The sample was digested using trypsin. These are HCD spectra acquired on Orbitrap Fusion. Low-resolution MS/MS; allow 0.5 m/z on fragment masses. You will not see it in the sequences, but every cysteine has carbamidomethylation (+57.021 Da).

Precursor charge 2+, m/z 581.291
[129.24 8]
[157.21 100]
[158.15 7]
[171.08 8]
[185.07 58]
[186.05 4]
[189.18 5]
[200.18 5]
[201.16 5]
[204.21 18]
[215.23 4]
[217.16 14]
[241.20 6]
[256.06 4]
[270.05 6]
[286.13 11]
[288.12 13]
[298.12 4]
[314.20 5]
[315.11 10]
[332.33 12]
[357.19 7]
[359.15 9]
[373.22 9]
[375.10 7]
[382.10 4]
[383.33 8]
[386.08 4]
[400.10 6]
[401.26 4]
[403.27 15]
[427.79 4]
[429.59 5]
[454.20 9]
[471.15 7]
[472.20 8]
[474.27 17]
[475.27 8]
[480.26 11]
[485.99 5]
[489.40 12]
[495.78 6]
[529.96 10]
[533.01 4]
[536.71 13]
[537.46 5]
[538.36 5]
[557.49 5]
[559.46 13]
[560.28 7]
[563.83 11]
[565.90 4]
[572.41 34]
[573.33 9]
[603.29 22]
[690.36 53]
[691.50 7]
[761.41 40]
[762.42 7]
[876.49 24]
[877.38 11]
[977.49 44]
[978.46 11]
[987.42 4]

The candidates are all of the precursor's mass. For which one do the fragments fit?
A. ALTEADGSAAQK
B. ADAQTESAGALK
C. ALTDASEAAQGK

C fits best. How many b and y ions does each candidate match? 6 for A, 1 for B and 15 for C.

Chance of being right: 0.99
Peaks accounted for:
157.21,a2
185.07,b2
690.36,y7
977.49,y10
761.41,y8
572.41,precursor-H2O++
876.49,y9
603.29,y6
204.21,y2
474.27,y5
403.27,y4
489.40,y10++
332.33,y3
286.13,b3
480.26,y10-H2O++
877.38,y9 iso1
978.46,y10 iso1
315.11,y3-NH3
454.20,b5-H2O
373.22,a4
472.20,b5
383.33,b4-H2O
762.42,y8 iso1
691.50,y7 iso1
314.20,y3-H2O
401.26,b4